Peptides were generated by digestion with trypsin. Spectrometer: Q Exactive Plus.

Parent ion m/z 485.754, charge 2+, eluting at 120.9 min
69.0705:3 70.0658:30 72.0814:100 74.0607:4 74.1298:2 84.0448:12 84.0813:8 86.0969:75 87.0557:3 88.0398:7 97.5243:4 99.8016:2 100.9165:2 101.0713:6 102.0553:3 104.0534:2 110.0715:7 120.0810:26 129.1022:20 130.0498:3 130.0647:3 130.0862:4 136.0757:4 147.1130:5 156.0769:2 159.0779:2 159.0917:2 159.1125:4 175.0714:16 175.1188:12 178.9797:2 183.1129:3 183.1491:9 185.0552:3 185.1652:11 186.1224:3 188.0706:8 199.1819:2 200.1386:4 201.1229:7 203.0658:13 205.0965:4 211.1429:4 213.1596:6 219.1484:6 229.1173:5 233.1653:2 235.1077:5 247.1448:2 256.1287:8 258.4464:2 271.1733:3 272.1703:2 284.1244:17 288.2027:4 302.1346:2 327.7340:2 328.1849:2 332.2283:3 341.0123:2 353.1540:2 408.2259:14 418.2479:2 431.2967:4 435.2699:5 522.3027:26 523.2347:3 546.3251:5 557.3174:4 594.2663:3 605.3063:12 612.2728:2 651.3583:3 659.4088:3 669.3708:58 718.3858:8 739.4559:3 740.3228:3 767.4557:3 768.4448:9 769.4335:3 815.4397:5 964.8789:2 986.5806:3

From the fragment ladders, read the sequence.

The precursor's neutral mass is 969.493 Da, given m/z 485.754 and charge 2+.

Reading the y ions from the C-terminus, with water plus a proton (19.018) as the start:
y1 175.1188: +156.1010 = R
y2 288.2027: +113.0839 = L/I
y3 435.2699: +147.0672 = F
y4 522.3027: +87.0328 = S
y5 669.3708: +147.0681 = F
y6 768.4448: +99.0740 = V
The gap from the last y ion to the whole peptide (MH+) is 202.06, which corresponds to tentatively D + S, order unknown

Take a proton (1.007) as the start and read the b series from the N-terminus:
b2 203.0658: +202.0585 = tentatively A + M, or C + V, or D + S, order unknown
b3 302.1346: +99.0688 = V

So far the sequence reads <gap 202.0585>VFSFLR, with masses in place of the unread parts. Leu and Ile weigh the same, so both are written L.

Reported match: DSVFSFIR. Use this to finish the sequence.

The gap of 202.0585 is DS, calculated 202.059.
Peptide mass: 969.492 Da (calculated).

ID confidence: 99%
Ion assignments: 175.1188 [y1+]; 288.2027 [y2+]; 435.2699 [y3+]; 522.3027 [y4+]; 669.3708 [y5+]; 768.4448 [y6+]; 203.0658 [b2+]; 302.1346 [b3+]; 271.1733 [y2-NH3+]; 418.2479 [y3-NH3+]; 651.3583 [y5-H2O+]; 185.0552 [b2-H2O+]; 284.1244 [b3-H2O+]; 88.0398 [a1+]; 175.0714 [a2+]; 219.1484 [int. VF-CO]; 235.1077 [int. FS]; 247.1448 [int. VF]; 72.0814 [immonium V]; 86.0969 [immonium L/I]; 120.0810 [immonium F]
Likely interfering peptide: TNHTSAQVIVDLLDVGKK, charge 4, m/z 485.27; its peaks: 147.1130 [y1+]; 332.2283 [y3+]; 353.1540 [b3+]; 431.2967 [y4+]; 546.3251 [y5+]; 612.2728 [b6+]; 659.4088 [y6+]; 986.5806 [y9+]